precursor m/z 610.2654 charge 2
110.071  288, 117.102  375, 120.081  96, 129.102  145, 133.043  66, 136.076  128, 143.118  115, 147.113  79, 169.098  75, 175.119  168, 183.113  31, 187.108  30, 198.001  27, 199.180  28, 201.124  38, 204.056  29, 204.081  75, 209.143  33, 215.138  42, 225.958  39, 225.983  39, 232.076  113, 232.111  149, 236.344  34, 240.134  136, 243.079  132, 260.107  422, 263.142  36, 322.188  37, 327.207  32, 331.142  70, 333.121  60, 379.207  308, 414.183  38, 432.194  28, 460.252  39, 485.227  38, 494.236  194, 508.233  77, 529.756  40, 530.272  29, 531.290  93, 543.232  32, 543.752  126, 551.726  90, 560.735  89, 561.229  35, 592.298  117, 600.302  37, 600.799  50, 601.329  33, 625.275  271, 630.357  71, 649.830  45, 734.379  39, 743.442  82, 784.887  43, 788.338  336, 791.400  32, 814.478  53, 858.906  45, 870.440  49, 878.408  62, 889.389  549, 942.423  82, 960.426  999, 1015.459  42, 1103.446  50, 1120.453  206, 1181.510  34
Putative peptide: VC[Carbamidomethyl]ATYMDGFR, probability 99%
PTMs: carbamidomethylation on C2 | Chemical formula: C52H78N14O16S2 | Theoretical neutral mass: 1218.5162 Da | Explained intensity: 60% | Bond coverage: 9 of 9 | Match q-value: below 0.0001 | Precursor neutral mass: 1218.516 Da | Order taken from the database: none
Fragment ions: 120.081 [imm F] | 133.043 [imm C(cam)] | 136.076 [imm Y] | 175.119 [y1] | 204.081 [int C[Carbamidomethyl]A-28] | 232.076 [int C[Carbamidomethyl]A] | 232.111 [a2] | 260.107 [b2] | 322.188 [y2] | 331.142 [b3] | 333.121 [int C[Carbamidomethyl]AT] | 379.207 [y3] | 414.183 [b4-18] | 432.194 [b4] | 494.236 [y4] | 551.726 [y9-18^2] | 560.735 [y9^2] | 625.275 [y5] | 788.338 [y6] | 889.389 [y7] | 942.423 [y8-18] | 960.426 [y8] | 1103.446 [y9-17] | 1120.453 [y9]

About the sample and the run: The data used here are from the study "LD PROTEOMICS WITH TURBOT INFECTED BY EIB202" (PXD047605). Sample species: Scophthalmus maximus. The sample: material: liver lipid droplets; time: 48 hours post-injection; treatment: PBS injection (control). Digestion enzyme: trypsin. Tandem mass spectra were obtained on Q Exactive HF by means of HCD fragmentation.